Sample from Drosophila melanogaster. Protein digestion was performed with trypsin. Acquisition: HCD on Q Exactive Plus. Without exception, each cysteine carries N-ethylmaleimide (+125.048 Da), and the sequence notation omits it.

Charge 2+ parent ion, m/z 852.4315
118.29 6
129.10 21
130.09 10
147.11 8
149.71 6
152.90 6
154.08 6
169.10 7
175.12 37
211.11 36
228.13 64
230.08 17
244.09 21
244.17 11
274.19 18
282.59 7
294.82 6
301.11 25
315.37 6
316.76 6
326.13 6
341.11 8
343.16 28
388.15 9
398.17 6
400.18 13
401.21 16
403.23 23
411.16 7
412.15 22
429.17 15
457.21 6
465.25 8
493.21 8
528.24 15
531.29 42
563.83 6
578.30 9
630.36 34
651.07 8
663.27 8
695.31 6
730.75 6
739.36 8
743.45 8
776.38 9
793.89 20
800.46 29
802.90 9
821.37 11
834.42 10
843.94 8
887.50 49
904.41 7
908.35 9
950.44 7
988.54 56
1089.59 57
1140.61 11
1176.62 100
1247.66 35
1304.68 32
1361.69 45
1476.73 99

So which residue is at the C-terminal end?
R, arginine.

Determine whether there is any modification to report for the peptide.
No, none to report.

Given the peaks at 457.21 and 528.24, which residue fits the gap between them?
Between the peaks lies a gap of 71.03, matching alanine (A), for which the residue mass is 71.04.

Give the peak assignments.
175.12  y1
211.11  b2-NH3
228.13  b2
230.08  int DGG
244.09  int QD
274.19  y2
301.11  int QDG
326.13  b3-NH3
343.16  b3
400.18  b4
403.23  y3
457.21  b5
528.24  b6
531.29  y4
630.36  y5
743.45  y6
793.89  y16-H2O^2
800.46  y7
802.90  y16^2
887.50  y8
904.41  b10
988.54  y9
1089.59  y10
1176.62  y11
1247.66  y12
1304.68  y13
1361.69  y14
1476.73  y15

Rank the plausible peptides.
VQDGGASTTSGLVQEVR, 99%

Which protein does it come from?
Probable dolichyl pyrophosphate Glc1Man9GlcNAc2 alpha-1,3-glucosyltransferase (xit, Q9W3V8), residues 279 to 295.

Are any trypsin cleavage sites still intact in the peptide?
The peptide contains none.

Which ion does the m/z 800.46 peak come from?
Ion: y7. m/z: 800.46. Corresponds to the last 7 residues (GLVQEVR), charge 1+.

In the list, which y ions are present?
y1, y2, y3, y4, y5, y6, y7, y8, y9, y10, y11, y12, y13, y14, y15 and y16.